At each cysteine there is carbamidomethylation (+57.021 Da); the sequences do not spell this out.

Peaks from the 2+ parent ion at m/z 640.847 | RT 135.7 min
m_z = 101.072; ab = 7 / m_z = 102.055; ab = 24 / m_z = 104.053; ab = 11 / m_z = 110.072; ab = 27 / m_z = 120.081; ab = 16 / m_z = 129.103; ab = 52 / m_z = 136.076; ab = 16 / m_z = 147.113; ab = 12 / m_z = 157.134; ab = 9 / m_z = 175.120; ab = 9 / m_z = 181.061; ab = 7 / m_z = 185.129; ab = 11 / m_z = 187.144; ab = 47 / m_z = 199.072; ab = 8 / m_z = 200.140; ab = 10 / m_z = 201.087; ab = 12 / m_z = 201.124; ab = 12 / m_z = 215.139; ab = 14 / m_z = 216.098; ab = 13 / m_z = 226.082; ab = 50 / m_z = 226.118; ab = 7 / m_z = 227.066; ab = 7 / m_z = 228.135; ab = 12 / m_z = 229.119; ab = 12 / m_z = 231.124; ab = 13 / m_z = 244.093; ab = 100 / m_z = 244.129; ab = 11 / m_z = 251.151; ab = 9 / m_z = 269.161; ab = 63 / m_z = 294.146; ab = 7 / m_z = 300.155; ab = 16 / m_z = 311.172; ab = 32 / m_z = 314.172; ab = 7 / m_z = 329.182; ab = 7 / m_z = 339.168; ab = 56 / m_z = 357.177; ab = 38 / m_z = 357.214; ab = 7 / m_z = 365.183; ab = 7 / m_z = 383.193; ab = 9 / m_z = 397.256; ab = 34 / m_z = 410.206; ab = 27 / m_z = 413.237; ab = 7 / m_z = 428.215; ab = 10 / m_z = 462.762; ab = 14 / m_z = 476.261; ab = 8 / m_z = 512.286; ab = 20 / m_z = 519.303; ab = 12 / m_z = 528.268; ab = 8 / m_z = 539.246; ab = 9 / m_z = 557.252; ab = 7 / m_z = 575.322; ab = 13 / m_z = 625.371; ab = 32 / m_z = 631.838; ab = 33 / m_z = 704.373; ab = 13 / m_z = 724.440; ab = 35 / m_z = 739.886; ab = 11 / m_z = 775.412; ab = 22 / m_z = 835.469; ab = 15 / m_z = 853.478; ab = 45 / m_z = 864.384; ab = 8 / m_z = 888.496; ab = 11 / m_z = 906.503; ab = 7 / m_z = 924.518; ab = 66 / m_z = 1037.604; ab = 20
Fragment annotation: y2 +HL 269.161 | y3 +K 397.256 | y4 +D 512.286 | y5 +L 625.371 | y6 +V 724.440 | y7 +E 853.478 | y8 +A 924.518 | y8(2+) 462.762 | y9 +L 1037.604 | y9(2+) 519.303 | b2 +EN 244.093 | b3 +L 357.177 | b4 +A 428.215 | b5 +E 557.252 | y2-H2O 251.151 | y7-H2O 835.469 | y8-H2O 906.503 | b2-H2O 226.082 | b2-NH3 227.066 | b3-H2O 339.168 | b4-H2O 410.206 | b5-H2O 539.246 | a1 102.055 | a2 216.098 | a3 329.182 | precursor-H2O(2+) 631.838 | int. LA-CO 157.134 | int. LA 185.129 | int. NL-CO 200.140 | int. AE 201.087 | int. EV-CO 201.124 | int. NL 228.135 | int. EV 229.119 | int. DK 244.129 | int. AEV 300.155 | int. LAE 314.172 | int. LDK 357.214 | int. LAEV 413.237 | imm(H) 110.072
Interpretation: ENLAEVLDKHL (99%)
Theoretical neutral mass: 1279.6772 Da | Bond coverage: 8 of 10 | Residues the ladder does not order: E1-N2, H10-L11

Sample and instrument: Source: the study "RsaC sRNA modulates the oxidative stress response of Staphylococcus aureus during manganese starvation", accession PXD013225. Biological source: Staphylococcus aureus. Conditions of this sample: material: cytoplasmic proteins; method: label-free nanoLC-MS/MS. The digesting enzyme was trypsin.